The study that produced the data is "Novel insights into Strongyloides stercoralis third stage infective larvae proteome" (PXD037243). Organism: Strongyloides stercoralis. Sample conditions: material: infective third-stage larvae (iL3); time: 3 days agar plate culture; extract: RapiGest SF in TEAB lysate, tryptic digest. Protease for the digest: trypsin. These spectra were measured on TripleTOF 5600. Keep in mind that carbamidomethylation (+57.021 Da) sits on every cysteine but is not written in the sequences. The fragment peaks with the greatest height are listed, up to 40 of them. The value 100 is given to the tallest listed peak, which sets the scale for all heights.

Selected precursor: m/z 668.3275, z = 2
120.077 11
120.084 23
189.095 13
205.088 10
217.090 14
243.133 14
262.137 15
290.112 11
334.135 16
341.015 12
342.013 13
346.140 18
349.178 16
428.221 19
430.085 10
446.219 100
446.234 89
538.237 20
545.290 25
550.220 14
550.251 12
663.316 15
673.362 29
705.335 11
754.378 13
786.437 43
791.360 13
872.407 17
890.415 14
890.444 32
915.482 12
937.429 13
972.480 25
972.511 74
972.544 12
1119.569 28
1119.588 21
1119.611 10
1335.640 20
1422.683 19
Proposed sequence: DTFGELQVPSDK [almost certain, 99%]
Mods: none
Molecular formula: C58H90N14O22
Calculated monoisotopic mass: 1334.6354 Da
Error: +3.8 ppm
Intensity explained: 53%
Bonds covered: 9 of 11
Protein: fumarate hydratase (A0A0K0ERT9)
Residues: 31-42
Neutral mass: 1334.640 Da
Fragment matches:
* 243.133 = internal-EL
* 262.137 = y2+
* 346.140 = b3-H2O+
* 349.178 = y3+
* 428.221 = y4-H2O+
* 446.219 = y4+
* 545.290 = y5+
* 550.220 = b5+
* 673.362 = y6+
* 786.437 = y7+
* 791.360 = b7+
* 872.407 = b8-H2O+
* 890.415 = b8+
* 915.482 = y8+
* 972.511 = y9+
* 1119.569 = y10+
* 1335.640 = precursor+